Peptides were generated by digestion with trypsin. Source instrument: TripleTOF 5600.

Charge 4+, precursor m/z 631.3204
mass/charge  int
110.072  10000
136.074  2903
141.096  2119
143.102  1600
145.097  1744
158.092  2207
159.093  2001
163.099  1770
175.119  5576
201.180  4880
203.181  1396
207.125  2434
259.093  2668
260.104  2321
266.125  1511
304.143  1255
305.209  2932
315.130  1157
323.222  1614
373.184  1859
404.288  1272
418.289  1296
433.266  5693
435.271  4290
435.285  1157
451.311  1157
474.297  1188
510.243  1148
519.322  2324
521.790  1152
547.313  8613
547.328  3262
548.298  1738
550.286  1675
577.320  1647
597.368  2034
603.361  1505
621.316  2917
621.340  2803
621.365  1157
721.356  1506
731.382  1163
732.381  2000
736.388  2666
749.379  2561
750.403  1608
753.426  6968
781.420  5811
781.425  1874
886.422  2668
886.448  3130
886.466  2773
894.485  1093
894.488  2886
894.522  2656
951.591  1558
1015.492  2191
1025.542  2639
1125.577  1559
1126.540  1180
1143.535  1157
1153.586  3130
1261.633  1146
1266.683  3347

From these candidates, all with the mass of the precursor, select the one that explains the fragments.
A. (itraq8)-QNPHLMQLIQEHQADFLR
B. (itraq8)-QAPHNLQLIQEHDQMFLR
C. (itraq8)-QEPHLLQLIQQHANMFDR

(A)
Matched fragment ions of the b and y series: 16 for A, 4 for B and 2 for C.

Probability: 0.99
Fragment matches: 175.12 y1; 435.27 y3; 550.29 y4; 621.34 y5; 749.38 y6; 886.45 y7; 1015.49 y8; 1143.54 y9; 433.27 b1; 547.31 b2; 781.43 b4; 894.52 b5; 1025.54 b6; 1153.59 b7; 577.32 b7 2+; 1266.68 b8; 158.09 y1-NH3; 731.38 y6-H2O; 732.38 y6-NH3; 1125.58 y9-H2O; 1126.54 y9-NH3; 519.32 a2; 753.43 a4; 260.10 int MQ; 266.13 int HQ; 315.13 int QAD; 373.18 int LMQ; 510.24 int HLMQ; 110.07 Imm-H; 305.21 cleaved tag